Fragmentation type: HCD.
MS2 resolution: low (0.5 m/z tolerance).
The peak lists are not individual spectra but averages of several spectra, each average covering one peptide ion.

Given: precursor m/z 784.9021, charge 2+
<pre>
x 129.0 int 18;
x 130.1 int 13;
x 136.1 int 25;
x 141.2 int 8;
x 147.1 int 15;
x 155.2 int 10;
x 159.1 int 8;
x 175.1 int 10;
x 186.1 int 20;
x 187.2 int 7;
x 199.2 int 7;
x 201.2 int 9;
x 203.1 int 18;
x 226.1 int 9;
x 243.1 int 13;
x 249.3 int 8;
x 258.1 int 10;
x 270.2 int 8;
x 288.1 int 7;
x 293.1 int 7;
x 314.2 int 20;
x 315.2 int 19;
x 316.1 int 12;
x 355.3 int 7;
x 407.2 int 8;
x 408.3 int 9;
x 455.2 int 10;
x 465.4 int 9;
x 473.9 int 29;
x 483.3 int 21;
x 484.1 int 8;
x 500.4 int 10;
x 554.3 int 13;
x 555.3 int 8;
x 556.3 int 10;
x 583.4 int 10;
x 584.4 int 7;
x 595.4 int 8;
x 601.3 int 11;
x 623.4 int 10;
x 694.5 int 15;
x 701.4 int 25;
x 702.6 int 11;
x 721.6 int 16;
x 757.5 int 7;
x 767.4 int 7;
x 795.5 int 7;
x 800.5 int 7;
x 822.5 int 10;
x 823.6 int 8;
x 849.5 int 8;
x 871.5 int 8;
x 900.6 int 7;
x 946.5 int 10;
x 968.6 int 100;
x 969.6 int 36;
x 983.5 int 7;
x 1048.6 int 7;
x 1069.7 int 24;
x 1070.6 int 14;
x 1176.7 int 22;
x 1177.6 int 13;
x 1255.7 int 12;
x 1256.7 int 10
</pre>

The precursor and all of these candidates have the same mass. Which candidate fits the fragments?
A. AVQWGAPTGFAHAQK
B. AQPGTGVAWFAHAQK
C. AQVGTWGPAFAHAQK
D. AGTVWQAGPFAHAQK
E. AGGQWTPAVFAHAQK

Best fit: E
How many b and y ions does each candidate match? 4 for A, 5 for B, 5 for C, 5 for D and 14 for E.

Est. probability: 0.99
Assigned peaks:
| m/z | ion |
|---|---|
| 129.0 | b2 |
| 147.1 | y1 |
| 159.1 | immonium W |
| 186.1 | b3 |
| 258.1 | y2-NH3 |
| 314.2 | b4 |
| 483.3 | y4 or b5-NH3 |
| 500.4 | b5 |
| 554.3 | y5 |
| 583.4 | b6-H2O |
| 601.3 | b6 |
| 701.4 | y6 |
| 702.6 | y6 13C |
| 800.5 | y7 |
| 871.5 | y8 |
| 968.6 | y9 |
| 969.6 | y9 13C |
| 1069.7 | y10 |
| 1070.6 | y10 13C |
| 1255.7 | y11 |
| 1256.7 | y11 13C |